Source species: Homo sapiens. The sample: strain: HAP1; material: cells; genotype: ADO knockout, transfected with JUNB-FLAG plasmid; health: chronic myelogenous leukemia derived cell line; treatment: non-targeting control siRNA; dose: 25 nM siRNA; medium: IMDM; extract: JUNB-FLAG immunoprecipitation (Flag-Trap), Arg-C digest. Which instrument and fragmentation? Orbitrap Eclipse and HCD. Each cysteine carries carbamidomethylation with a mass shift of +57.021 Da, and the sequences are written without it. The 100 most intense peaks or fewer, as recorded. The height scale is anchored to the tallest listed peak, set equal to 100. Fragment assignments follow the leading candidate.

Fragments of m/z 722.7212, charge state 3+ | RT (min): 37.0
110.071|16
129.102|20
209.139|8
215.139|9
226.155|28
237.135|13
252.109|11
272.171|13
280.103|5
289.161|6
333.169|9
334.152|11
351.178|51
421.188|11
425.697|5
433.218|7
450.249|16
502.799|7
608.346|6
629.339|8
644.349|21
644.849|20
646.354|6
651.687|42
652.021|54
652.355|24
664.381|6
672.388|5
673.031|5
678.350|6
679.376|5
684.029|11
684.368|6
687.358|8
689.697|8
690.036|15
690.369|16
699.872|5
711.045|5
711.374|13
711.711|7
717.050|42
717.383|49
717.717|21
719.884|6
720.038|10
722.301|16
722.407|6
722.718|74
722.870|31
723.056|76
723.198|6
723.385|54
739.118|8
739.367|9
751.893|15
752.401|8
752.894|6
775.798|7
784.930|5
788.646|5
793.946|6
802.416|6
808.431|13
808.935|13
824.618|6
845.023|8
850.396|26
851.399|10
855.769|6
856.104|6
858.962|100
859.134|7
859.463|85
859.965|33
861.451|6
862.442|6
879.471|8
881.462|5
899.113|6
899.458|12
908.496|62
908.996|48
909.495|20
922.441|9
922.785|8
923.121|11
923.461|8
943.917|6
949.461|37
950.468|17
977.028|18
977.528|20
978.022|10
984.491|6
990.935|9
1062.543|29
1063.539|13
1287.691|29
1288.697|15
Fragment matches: y(3) +RDM = 421.188, y(6) +KWD = 850.396, y(6)^2+ = 425.697, y(7) +V = 949.461, y(8) +I = 1062.543, y(10) +PK = 1287.691, y(10)^2+ = 644.349, y(12)^2+ +SQ = 751.893, y(13)^2+ +L = 808.431, y(14)^2+ +T = 858.962, y(15)^2+ +V = 908.496, y(16)^2+ +H = 977.028, y(16)^3+ = 651.687, y(17)^3+ +N = 689.697, b(3) +VNH = 351.178, b(4) +V = 450.249, b(6) +TL = 664.381, b(8) +SQ = 879.471, y(11)-17^2+ = 699.872, b(3)-18 = 333.169, b(3)-17 = 334.152, b(4)-17 = 433.218, b(8)-17 = 862.442, prec-17^3+ = 717.050, HV-28 internal = 209.139, TL internal = 215.139, PK internal = 226.155, HV internal = 237.135, NH internal = 252.109, immonium H = 110.071, y(10)^2+ 13C = 644.849, y(16)^3+ 13C = 652.021, y(16)^3+ 13C2 = 652.355, y(17)^3+ 13C = 690.036, y(17)^3+ 13C2 = 690.369, prec-17^3+ 13C = 717.383, prec-17^3+ 13C2 = 717.717, y(12)^2+ 13C = 752.401, y(13)^2+ 13C = 808.935, y(6) 13C = 851.399, y(14)^2+ 13C = 859.463, y(14)^2+ 13C2 = 859.965, y(15)^2+ 13C = 908.996, y(15)^2+ 13C2 = 909.495, y(7) 13C = 950.468, y(16)^2+ 13C = 977.528, y(16)^2+ 13C2 = 978.022, y(8) 13C = 1063.539, y(10) 13C = 1288.697
Candidate: VNHVTLSQPKIVKWDRDM
Assignment confidence: 0.99
Mods: none; Matched intensity: 66%; Bonds covered: 11 of 17; Protein match: Beta-2-microglobulin (B2M, P61769); Residues: 102-119; Organism: Homo sapiens; Residues whose order the peaks leave open: S7-Q8, P9-K10, K13-D15, R16-M18